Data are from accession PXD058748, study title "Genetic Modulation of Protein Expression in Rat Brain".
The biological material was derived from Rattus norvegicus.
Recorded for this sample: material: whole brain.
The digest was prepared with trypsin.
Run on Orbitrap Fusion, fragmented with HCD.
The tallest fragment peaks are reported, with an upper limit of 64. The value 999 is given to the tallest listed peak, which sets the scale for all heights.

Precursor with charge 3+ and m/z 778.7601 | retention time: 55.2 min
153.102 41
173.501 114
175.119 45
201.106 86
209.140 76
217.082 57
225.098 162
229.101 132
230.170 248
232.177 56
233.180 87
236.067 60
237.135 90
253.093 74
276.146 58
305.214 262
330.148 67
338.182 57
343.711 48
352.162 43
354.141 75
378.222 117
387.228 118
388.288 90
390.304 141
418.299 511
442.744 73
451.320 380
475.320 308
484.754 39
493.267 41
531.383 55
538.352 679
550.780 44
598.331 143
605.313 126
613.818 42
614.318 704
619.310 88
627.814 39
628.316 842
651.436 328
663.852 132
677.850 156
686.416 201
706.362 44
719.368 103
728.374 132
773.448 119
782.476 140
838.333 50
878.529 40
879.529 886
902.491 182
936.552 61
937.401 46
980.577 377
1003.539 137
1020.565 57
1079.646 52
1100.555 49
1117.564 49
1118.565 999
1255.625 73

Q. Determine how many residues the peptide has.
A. Its length is 16 residues.

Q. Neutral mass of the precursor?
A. 2333.258 Da = 3 × (m/z − 1.00728).

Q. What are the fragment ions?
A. internal PM-CO = 201.11 | internal HV-CO = 209.14 | internal SE = 217.08 | internal DH-CO = 225.10 | internal PM = 229.10 | internal HV = 237.14 | internal DH = 253.09 | intact tag = 305.21 | internal TPM = 330.15 | internal HVT = 338.18 | internal DHV = 352.16 | internal TDH = 354.14 | a1 = 390.30 | b1 = 418.30 | y1 = 451.32 | b2 = 475.32 | y2 = 538.35 | b9-H2O^2+ = 619.31 | b9^2+ = 628.32 | y3 = 651.44 | b10^2+ = 677.85 | b4 = 686.42 | b11-H2O^2+ = 719.37 | b11^2+ = 728.37 | b5 = 773.45 | y4 = 782.48 | y5 = 879.53 | b6 = 902.49 | y6 = 980.58 | b7 = 1003.54 | y7 = 1079.65 | b8-H2O = 1100.56 | b8 = 1118.57 | b9 = 1255.63

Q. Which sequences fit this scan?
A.
- (+304.21)-LGPNSETDHVTPMISK(+304.21), 99%

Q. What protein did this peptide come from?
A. Triple functional domain protein (Trio, F1M0Z1), residues 1047 to 1062.

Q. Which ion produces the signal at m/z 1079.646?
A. The peak at m/z 1079.646 is assigned to y7, which represents the last 7 residues (VTPMISK), charge 1+.